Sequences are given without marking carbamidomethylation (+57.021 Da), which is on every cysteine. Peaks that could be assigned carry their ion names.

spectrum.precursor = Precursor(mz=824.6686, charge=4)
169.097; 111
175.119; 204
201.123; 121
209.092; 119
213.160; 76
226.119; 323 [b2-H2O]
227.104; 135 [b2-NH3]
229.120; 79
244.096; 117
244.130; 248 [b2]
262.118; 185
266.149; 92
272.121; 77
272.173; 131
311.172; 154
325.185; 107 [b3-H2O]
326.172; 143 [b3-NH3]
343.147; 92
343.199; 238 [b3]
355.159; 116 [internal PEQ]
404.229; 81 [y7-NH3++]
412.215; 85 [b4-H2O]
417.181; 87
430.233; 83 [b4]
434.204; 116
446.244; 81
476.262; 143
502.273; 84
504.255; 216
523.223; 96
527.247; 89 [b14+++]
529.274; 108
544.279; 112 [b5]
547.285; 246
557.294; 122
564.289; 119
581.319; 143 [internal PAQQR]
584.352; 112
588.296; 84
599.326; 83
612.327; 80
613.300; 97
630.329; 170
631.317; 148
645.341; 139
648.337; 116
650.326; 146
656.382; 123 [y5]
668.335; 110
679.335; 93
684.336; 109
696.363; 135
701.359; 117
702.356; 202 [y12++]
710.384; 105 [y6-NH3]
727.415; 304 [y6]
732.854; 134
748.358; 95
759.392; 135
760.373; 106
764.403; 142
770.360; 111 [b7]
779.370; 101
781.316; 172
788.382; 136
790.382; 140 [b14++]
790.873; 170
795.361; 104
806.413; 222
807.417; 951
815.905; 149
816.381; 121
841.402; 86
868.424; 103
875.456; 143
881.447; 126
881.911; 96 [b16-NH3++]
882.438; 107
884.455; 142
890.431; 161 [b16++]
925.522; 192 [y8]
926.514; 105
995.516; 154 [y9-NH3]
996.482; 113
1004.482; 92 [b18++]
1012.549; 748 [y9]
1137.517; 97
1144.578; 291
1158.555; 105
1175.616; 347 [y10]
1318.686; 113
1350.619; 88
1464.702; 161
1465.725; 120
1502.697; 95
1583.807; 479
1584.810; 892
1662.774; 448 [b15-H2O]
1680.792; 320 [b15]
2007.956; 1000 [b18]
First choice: DKVSNPEQSLSHEQTVLDLYSTPAQQRPK
How sure: secure
Competing matches: none close
Mods: none
Molecular formula: C141H227N41O50
Calculated mass: 3294.6480 Da
Precursor error: -0.8 ppm
Explained intensity: 37%
Bond coverage: 15 of 28
Protein match: Uncharacterized protein (g.29255, A0A1B6FNW6)
Measured neutral mass: 3294.645 Da
Order not shown by the fragments: D1-K2, P6-E7, Q8-Q14, T22-P23, Q25-K29

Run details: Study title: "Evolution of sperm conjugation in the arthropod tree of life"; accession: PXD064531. Sample conditions: organism: Cuerna striata; material: spermatostyles (pooled from several males); extract: SDS-PAGE gel slice, in-gel tryptic digest; fraction: gel slice 2. Protease used: trypsin. Acquisition was done on Orbitrap Fusion Lumos.